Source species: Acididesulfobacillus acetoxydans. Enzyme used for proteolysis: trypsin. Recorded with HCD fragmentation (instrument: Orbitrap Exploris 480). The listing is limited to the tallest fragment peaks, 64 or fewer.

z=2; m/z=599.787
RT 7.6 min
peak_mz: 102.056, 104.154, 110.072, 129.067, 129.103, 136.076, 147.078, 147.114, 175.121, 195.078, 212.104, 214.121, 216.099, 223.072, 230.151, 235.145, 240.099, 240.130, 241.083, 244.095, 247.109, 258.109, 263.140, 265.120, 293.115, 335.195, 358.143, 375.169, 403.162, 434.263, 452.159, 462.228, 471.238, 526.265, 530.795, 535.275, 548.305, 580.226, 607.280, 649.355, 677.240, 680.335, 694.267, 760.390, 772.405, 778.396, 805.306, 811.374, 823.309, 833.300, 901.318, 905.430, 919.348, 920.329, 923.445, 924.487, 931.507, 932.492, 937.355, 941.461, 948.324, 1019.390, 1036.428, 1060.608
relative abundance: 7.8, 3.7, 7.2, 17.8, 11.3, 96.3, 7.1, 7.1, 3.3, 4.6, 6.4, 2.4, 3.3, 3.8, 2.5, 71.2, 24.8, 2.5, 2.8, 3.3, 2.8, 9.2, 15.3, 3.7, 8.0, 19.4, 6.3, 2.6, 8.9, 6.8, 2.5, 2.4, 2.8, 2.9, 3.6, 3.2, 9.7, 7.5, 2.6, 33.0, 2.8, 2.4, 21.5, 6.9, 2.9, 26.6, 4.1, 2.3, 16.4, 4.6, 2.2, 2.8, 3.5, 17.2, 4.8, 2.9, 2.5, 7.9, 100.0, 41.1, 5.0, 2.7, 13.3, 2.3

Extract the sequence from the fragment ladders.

In neutral form, the 2+ precursor at m/z 599.787 has a mass of 1197.559 Da.

y ladder as read from the C-terminus, with water plus a proton (19.018) as the base:
y1 147.114: +128.096 = K
y3 335.195: +188.081 = a gap that fits G + M, or S + T (order open)
y4 434.263: +99.068 = V
y5 548.305: +114.042 = N
y6 649.355: +101.050 = T
y7 778.396: +129.041 = E
y8 941.461: +163.065 = Y
Intact peptide (MH+) less the final y ion: 257.11 = a gap that fits A + W, or E + Q (order open)

Sequence with mass gaps: <257.11>YETNV<188.081>K.

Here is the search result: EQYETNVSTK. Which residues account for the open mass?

257.11: EQ, 257.101 by calculation
188.081: ST, 188.080 by calculation
The whole peptide comes to 1197.551 Da, against 1197.559 measured.

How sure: 99%
Peak annotations:
| m/z | ion |
|---|---|
| 102.056 | a1 |
| 129.103 | y1-18 |
| 136.076 | imm(Y) |
| 147.114 | y1 |
| 214.121 | internal NV |
| 216.099 | internal TN |
| 230.151 | y2-18 |
| 240.099 | b2-18 |
| 241.083 | b2-17 |
| 258.109 | b2 |
| 265.120 | internal YE-28 |
| 293.115 | internal YE |
| 335.195 | y3 |
| 403.162 | b3-18 |
| 434.263 | y4 |
| 462.228 | y8-18^2+ |
| 471.238 | y8^2+ |
| 526.265 | y9-18^2+ |
| 548.305 | y5 |
| 649.355 | y6 |
| 760.390 | y7-18 |
| 778.396 | y7 |
| 923.445 | y8-18 |
| 941.461 | y8 |